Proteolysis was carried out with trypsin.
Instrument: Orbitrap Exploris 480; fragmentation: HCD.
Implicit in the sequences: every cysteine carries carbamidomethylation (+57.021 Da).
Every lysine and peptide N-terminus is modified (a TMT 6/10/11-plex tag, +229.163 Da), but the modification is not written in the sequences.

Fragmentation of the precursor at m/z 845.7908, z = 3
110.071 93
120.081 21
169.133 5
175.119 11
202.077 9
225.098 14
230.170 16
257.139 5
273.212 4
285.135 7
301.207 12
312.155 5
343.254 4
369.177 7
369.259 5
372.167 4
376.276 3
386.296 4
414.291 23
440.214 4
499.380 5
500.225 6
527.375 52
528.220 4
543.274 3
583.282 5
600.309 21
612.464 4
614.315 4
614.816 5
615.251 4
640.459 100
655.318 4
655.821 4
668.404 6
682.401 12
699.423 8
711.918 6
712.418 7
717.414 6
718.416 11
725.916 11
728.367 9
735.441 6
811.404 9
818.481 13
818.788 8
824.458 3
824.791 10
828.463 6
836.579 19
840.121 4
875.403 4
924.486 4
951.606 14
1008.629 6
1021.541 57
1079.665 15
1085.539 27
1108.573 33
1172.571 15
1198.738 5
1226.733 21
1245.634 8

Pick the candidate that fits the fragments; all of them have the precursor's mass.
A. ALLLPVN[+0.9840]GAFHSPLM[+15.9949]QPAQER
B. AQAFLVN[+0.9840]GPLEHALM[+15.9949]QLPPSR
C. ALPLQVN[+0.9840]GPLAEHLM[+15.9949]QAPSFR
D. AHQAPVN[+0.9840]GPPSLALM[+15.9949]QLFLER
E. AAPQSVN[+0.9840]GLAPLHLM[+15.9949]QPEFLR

A
Matched b and y ions per candidate: 19 for A, 2 for B, 3 for C, 2 for D and 2 for E.

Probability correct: 99%
Ion assignments: 110.07 is H immonium, 120.08 is F immonium, 175.12 is y1, 225.10 is int HS, 230.17 is tag ion, 257.14 is int FH-28, 273.21 is a1, 285.14 is int FH, 301.21 is b1, 312.16 is int PVN[+0.9840], 369.18 is int PVN[+0.9840]G, 372.17 is int FHS, 386.30 is a2, 414.29 is b2, 440.21 is int PVN[+0.9840]GA, 499.38 is a3, 527.38 is b3, 543.27 is y9(2+), 583.28 is y5-17, 600.31 is y5, 612.46 is a4, 640.46 is b4, 655.32 is y11(2+), 655.82 is y11(2+)+i, 682.40 is b11(2+), 725.92 is b12(2+), 728.37 is y6, 811.40 is y7-64, 824.46 is prec-64(3+), 824.79 is prec-64(3+)+i, 836.58 is b6, 840.12 is prec-17(3+), 875.40 is y7, 924.49 is y8-64, 951.61 is b7, 1008.63 is b8, 1021.54 is y9-64, 1079.67 is b9, 1085.54 is y9, 1108.57 is y10-64, 1172.57 is y10, 1198.74 is a10, 1226.73 is b10, 1245.63 is y11-64